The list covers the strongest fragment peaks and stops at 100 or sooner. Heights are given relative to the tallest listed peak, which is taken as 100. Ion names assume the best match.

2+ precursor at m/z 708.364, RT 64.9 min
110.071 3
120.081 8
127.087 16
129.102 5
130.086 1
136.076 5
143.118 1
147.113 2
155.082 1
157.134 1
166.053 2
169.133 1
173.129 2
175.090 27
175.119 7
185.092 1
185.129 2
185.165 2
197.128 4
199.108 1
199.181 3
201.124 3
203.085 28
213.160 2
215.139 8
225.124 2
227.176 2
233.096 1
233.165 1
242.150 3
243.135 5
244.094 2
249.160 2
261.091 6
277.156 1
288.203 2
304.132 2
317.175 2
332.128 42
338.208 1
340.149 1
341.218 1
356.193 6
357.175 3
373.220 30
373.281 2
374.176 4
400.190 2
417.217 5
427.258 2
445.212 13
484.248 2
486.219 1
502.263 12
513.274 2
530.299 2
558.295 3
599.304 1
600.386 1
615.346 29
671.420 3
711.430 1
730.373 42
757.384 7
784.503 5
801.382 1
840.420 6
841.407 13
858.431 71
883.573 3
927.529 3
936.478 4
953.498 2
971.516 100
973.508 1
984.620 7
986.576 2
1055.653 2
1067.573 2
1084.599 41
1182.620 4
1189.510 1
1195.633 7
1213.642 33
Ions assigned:
- a2+, 175.090
- y1+, 175.119
- int. PT, 199.108
- int. IL-CO, 199.181
- b2+, 203.085
- int. EI-CO, 215.139
- int. EI-H2O, 225.124
- int. IL, 227.176
- int. ME-CO, 233.096
- int. LQ, 242.150
- int. EI, 243.135
- int. QD, 244.094
- int. ME, 261.091
- a3+, 304.132
- b3+, 332.128
- y3-NH3+, 356.193
- y6-NH3++, 357.175
- y3+, 373.220
- int. MEI, 374.176
- a4+, 417.217
- b4+, 445.212
- y4-H2O+, 484.248
- int. QDLE, 486.219
- y4+, 502.263
- a5+, 530.299
- b5+, 558.295
- y5+, 615.346
- y6+, 730.373
- b7+, 801.382
- y7-H2O+, 840.420
- y7-NH3+, 841.407
- y7+, 858.431
- y8-H2O+, 953.498
- y8+, 971.516
- y9-NH3+, 1067.573
- y9+, 1084.599
- y10-H2O+, 1195.633
- y10+, 1213.642
Suggested sequence: AMEILQDLEPTR 99%
Modified residues: none
Theoretical neutral mass: 1414.7126 Da
Matched intensity: 81%
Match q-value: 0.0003
Measured neutral mass: 1414.713 Da
Order not fixed by the main ion series: A1-M2, P10-T11

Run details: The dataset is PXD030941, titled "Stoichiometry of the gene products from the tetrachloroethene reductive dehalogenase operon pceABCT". The proteins underwent trypsin digestion. Measurements were performed with Orbitrap Exploris 480 as the instrument.